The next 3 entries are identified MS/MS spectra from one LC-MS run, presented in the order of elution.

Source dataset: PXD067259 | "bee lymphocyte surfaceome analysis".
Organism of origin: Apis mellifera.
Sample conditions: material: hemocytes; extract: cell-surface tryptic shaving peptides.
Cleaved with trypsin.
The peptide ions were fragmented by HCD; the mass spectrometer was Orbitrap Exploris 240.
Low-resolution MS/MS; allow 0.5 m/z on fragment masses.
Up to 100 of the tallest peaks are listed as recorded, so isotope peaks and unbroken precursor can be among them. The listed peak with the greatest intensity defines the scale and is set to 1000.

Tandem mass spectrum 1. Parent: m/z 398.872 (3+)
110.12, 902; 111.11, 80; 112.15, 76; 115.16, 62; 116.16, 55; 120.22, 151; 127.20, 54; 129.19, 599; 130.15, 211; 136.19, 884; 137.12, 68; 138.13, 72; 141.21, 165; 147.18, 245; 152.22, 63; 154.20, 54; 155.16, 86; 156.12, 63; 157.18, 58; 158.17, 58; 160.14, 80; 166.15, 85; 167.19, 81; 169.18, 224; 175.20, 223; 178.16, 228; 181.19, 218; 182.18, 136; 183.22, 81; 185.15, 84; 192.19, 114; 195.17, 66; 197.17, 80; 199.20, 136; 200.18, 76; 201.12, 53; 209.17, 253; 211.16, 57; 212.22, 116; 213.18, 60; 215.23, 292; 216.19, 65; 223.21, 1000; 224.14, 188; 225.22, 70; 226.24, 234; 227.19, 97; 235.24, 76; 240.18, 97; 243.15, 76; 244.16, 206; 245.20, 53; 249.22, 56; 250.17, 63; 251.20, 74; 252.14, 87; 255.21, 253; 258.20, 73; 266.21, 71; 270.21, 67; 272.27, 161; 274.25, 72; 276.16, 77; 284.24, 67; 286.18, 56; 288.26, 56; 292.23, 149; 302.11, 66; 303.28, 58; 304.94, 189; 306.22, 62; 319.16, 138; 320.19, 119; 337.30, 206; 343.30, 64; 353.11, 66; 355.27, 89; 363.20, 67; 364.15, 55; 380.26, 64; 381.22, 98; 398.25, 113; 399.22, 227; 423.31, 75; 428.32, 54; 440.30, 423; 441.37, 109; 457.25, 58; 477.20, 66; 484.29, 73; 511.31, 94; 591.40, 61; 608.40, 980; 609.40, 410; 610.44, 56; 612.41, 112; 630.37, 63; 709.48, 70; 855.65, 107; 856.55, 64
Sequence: SYQAHPAPAPR, probability 99%
Formula: C53H79N17O15
Intensity explained: 39%
Protein: Annexin (LOC409068, A0A7M7LS63)
Protein's organism: Apis mellifera
Residues the ladder does not order: S1-Y2, Q3-H5
Peak annotations:
a2 223.21
y6 608.40
H immonium 110.12
Y immonium 136.19
y4 440.30
y6 isotope 609.40
y2-NH3 255.21
y1 175.20
y6++ 304.94
y2 272.27
y4 isotope 441.37
y5 511.31
b2 251.20
y3 343.30

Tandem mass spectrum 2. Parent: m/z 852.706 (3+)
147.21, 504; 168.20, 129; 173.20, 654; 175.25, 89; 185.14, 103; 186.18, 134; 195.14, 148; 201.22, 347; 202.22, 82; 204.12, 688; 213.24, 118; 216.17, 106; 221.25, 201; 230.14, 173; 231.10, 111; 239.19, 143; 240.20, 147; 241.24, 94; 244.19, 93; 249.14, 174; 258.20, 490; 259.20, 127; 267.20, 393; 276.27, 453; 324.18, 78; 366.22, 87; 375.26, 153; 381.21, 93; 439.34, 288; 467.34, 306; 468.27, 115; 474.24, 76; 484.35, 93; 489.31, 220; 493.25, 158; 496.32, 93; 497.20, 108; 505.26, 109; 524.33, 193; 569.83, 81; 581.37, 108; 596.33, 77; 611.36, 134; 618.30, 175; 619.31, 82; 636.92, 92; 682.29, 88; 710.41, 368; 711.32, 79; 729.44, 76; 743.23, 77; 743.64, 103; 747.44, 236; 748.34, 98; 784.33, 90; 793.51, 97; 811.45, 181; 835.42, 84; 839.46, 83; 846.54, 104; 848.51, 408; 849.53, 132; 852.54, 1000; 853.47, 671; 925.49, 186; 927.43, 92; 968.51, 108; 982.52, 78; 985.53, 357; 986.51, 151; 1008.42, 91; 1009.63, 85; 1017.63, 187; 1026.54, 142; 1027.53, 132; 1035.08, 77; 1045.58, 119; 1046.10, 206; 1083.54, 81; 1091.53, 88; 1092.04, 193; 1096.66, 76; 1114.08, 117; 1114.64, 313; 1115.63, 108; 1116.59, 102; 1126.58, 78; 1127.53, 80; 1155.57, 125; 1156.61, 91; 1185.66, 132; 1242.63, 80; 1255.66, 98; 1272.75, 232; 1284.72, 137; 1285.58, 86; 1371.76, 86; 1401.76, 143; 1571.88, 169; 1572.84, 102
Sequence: SIEHGGETNTEESAEHTEENVEK, probability 99%
Formula: C102H158N30O47
Intensity explained: 52%
Protein: SH3 domain-binding glutamic acid-rich protein homolog isoform X1 (551916, A0A7M7TFY2)
Protein's organism: Apis mellifera
Residues the ladder does not order: S1-I2
Peak annotations:
a2 173.20
y1 147.21
y2-H2O 258.20
y2 276.27
y7 848.51
b7 710.41
y8 985.53
b2 201.22
y9 1114.64
b4 467.34
a4 439.34
y6 747.44
y11 1272.75
y4 489.31
b5 524.33
b9 925.49
b8 811.45
y5 618.30
b15 1571.88
y3 375.26
y8 isotope 986.51
y12 1401.76
b10 1026.54
b12 1284.72
y10 1185.66
y7 isotope 849.53
b11 1155.57
y19++ 1045.58
y20++ 1114.08
b4 isotope 468.27
y9 isotope 1115.63
b6 581.37
y8-NH3 968.51
b15 isotope 1572.84
y11-NH3 1255.66
y6 isotope 748.34
a5 496.32
y11++ 636.92
b11 isotope 1156.61
b20++ 1091.53
b12 isotope 1285.58
b13 1371.76
y5 isotope 619.31
b7 isotope 711.32
y6-H2O 729.44

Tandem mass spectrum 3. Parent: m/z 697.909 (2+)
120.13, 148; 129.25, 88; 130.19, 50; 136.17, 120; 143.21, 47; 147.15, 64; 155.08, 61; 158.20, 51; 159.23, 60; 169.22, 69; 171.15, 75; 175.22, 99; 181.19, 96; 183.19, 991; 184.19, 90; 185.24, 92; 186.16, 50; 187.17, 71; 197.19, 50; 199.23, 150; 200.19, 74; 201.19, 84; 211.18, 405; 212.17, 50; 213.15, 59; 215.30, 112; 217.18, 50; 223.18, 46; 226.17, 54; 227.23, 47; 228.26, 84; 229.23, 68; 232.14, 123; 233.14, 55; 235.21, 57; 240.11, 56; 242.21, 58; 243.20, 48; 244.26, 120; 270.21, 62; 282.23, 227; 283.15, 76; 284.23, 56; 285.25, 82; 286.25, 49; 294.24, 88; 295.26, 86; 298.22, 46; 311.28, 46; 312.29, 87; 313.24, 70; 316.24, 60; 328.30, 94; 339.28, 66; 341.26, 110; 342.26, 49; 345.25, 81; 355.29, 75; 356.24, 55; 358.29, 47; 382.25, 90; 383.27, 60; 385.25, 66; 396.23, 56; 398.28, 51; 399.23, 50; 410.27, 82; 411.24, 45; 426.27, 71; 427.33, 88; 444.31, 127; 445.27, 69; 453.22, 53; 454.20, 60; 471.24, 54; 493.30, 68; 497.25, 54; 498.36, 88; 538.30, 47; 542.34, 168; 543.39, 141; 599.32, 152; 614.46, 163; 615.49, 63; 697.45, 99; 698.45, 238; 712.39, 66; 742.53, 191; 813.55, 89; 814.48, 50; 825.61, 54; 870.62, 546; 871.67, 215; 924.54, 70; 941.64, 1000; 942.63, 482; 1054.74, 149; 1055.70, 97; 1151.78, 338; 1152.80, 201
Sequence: SGVPIAGAQAVVLGR, probability 99%
Formula: C61H107N19O18
Intensity explained: 40%
Protein: C-1-tetrahydrofolate synthase, cytoplasmic (LOC550749, A0A7M7MGT3)
Protein's organism: Apis mellifera
Residues the ladder does not order: S1-V3
Peak annotations:
y10 941.64
y9 870.62
y10 isotope 942.63
y12 1151.78
y9 isotope 871.67
y12 isotope 1152.80
y7 742.53
y6 614.46
y11 1054.74
y5 543.39
y4 444.31
y2 232.14
b3 244.26
b4 341.26
y1 175.22
y11 isotope 1055.70
y3-NH3 328.30
y8 813.55
y4-NH3 427.33
y3 345.25
y6 isotope 615.49
b3-H2O 226.17
y1-NH3 158.20
y8 isotope 814.48